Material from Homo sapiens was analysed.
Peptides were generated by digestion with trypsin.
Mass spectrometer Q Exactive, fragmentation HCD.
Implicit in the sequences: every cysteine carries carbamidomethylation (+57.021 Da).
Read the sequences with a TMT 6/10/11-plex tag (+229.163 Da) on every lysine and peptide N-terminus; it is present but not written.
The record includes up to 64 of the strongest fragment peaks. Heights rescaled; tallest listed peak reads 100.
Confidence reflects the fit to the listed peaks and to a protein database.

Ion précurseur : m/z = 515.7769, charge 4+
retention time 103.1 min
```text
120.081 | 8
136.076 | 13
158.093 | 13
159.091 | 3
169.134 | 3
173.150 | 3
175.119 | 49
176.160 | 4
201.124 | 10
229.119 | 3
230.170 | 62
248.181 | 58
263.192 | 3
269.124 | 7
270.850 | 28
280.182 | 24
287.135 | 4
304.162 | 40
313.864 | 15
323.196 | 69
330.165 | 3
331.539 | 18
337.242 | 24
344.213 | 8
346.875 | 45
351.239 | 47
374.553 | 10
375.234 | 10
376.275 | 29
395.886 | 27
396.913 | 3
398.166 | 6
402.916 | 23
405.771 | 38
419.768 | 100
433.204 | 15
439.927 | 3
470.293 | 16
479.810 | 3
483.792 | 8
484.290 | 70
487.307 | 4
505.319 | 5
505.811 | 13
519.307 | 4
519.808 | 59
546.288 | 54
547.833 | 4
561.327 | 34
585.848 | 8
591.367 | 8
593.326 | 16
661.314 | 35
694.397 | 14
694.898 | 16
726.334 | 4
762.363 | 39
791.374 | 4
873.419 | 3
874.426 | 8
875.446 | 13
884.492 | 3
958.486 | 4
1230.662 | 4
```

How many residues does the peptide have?
13 residues long.

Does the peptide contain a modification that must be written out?
Yes, it is modified: oxidation on M6.

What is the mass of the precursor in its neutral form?
It is 2059.078 Da, since (m/z − 1.00728) × 4 gives that value.

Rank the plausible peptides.
NKHEAM(+15.99)ITDLEER - high, 99%

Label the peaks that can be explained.
175.12 y1
304.16 y2
433.20 y3
546.29 y4
661.31 y5
762.36 y6
875.45 y7
344.21 b1
351.24 b2++
419.77 b3++
280.18 b3+++
484.29 b4++
323.20 b4+++
519.81 b5++
346.88 b5+++
593.33 b6++
395.89 b6+++
158.09 y1-NH3
287.14 y2-NH3
958.49 y8-CH4SO
201.12 DL-CO internal
229.12 DL internal
330.17 ITD internal
230.17 intact tag

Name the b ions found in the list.
b1, b2, b3, b4, b5 and b6.

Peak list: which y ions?
y1, y2, y3, y4, y5, y6 and y7.

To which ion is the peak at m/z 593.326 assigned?
m/z: 593.326 | Ion: b6++ | Description: the first 6 residues (NKHEAM), charge 2+

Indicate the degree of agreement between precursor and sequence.
Theory gives m/z 515.7766; the error is then +0.5 ppm.